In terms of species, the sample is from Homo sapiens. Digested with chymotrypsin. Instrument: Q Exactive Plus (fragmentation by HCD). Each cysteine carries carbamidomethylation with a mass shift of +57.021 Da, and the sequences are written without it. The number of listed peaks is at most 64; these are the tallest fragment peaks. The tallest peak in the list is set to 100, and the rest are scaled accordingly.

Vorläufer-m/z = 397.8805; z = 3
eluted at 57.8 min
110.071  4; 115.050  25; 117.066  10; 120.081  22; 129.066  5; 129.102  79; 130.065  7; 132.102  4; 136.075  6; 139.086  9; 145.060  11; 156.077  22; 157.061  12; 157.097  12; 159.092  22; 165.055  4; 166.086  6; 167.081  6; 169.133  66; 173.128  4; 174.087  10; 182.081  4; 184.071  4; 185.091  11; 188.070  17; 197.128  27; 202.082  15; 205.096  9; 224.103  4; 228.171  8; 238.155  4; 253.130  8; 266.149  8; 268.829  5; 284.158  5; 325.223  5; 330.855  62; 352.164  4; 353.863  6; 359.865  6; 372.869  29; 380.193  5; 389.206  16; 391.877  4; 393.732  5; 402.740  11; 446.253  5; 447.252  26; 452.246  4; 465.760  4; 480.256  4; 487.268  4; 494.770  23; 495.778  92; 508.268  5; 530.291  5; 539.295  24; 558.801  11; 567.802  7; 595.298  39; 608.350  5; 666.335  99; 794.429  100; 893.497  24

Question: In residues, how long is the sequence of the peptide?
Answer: It contains 11 residues.

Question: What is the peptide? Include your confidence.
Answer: GGSPVKASRFW
P(correct): 0.99
Close rivals: none found

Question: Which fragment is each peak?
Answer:
y1 +W: 205.096
y2 +F: 352.164
y3 +R: 508.268
y4 +S: 595.298
y5 +A: 666.335
y6 +K: 794.429
y7 +V: 893.497
y7^2+: 447.252
y8^2+ +P: 495.778
y8^3+: 330.855
y9^2+ +S: 539.295
y9^3+: 359.865
y10^2+ +G: 567.802
b2 +GG: 115.050
b3 +S: 202.082
y6-NH3^2+: 389.206
y8-NH3^2+: 487.268
y9-H2O^2+: 530.291
y10-H2O^2+: 558.801
b3-H2O: 184.071
b5-H2O: 380.193
a3: 174.087
prec-H2O^3+: 391.877
internal-GS-CO: 117.066
internal-GS: 145.060
internal-SP-CO: 157.097
internal-SP-H2O: 167.081
internal-PV-CO: 169.133
internal-SP: 185.091
internal-PV: 197.128
internal-VK: 228.171
internal-SPV-H2O: 266.149
internal-SPV: 284.158
internal-PVK: 325.223
F immonium: 120.081
W immonium: 159.092